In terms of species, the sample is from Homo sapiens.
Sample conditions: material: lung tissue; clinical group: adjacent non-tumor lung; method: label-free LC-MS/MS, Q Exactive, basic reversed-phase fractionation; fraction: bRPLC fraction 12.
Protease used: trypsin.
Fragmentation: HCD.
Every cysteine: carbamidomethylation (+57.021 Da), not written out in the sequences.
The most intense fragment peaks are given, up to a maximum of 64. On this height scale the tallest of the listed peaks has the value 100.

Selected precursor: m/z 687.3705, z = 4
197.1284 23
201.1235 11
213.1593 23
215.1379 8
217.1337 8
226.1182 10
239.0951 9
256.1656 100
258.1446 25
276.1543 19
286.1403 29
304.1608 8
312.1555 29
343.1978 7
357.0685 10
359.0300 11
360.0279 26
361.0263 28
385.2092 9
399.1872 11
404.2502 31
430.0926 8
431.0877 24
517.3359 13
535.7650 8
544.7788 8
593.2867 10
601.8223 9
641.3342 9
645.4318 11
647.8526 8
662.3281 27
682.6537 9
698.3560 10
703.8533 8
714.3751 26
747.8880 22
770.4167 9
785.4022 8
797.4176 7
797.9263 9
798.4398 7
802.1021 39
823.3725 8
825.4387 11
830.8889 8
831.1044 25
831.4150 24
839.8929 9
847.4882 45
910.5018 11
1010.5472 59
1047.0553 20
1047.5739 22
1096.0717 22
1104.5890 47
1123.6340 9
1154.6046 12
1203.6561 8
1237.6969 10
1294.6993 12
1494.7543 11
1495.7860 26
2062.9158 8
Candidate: (carb)-VLSPVDSGNKLVAEGNLYSDKIKEK 99%
PTMs: carbamylation on the N-terminus
Chemical formula: C120H200N32O41
Monoisotopic mass: 2745.4549 Da
Mass error: -0.7 ppm
Intensity explained: 59%
Bond coverage: 15 of 24
Protein: Spectrin beta chain, erythrocytic (SPTB, P11277)
Protein positions: 1224-1248
Neutral mass: 2745.453 Da
Matched peaks:
internal PV	197.1284
internal LS	201.1235
internal LV	213.1593
b2	256.1656
y2-H2O	258.1446
y2	276.1543
internal PVD	312.1555
b3	343.1978
internal SPVD	399.1872
y3	404.2502
y4	517.3359
y22 4+	601.8223
y5	645.4318
y11 2+	647.8526
y12-NH3 2+	703.8533
y13 2+	747.8880
y14 2+	797.4176
y14 2+ isotope	797.9263
y22 3+	802.1021
y23 3+	831.1044
y7	847.4882
y8	1010.5472
y19 2+	1047.0553
y20-NH3 2+	1096.0717
y20 2+	1104.5890
y9	1123.6340
y10	1237.6969
y11	1294.6993
y13	1494.7543